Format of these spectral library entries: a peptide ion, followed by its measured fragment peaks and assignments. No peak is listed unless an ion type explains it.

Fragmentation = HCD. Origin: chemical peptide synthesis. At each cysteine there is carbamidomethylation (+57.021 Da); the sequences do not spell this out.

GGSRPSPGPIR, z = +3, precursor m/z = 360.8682
112.09:99 "immonium R-NH3", 129.11:15 "immonium R", 157.11:29 "y1-H2O+"
158.09:188 "y1-NH3+", 175.12:1000 "y1+", 193.13:21 "y3++"
288.20:33 "y2+", 358.18:40 "b4+", 385.26:63 "y3+"
425.25:18 "y4-NH3+", 442.28:106 "y4+", 514.27:56 "a6+"
524.26:43 "b6-H2O+", 539.33:47 "y5+", 542.27:52 "b6+"
723.41:21 "y7+"
Confidence: very strong

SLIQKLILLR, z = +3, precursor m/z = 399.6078
173.13:556 "a2+", 175.12:22 "y1+", 199.18:19 "int(LI-CO)"
201.12:181 "b2+", 201.15:15 "y3++", 227.18:13 "int(LI)"
242.15:104 "int(IQ)", 257.16:13 "int(QK)", 257.69:12 "y4++"
288.20:59 "y2+", 332.90:40 "y8+++", 342.22:15 "b6++"
370.24:19 "int(IQK)", 370.60:25 "y9+++", 378.28:54 "y6++"
401.29:250 "y3+", 433.80:169 "y7-NH3++", 442.31:108 "y7++"
483.33:28 "int(LIQK)", 490.34:15 "y8-NH3++", 498.85:1000 "y8++"
514.37:145 "y4+", 555.39:57 "y9++", 570.36:28 "b5+"
627.45:113 "y5+", 665.44:13 "b6-H2O+", 683.45:95 "b6+"
755.55:161 "y6+", 796.53:16 "b7+", 883.60:13 "y7+"
Confidence: very strong

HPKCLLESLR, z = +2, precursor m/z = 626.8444
110.07:39 "immonium H", 175.12:29 "y1+", 226.15:30 "int(PK)"
235.12:215 "b2+", 345.20:23 "b3-H2O+", 375.23:17 "y3+"
509.79:26 "y8++", 558.32:386 "y9++", 617.84:1000 "precursor-H2O++"
890.47:67 "y7+", 1018.57:219 "y8+", 1115.63:61 "y9+"
Confidence: very strong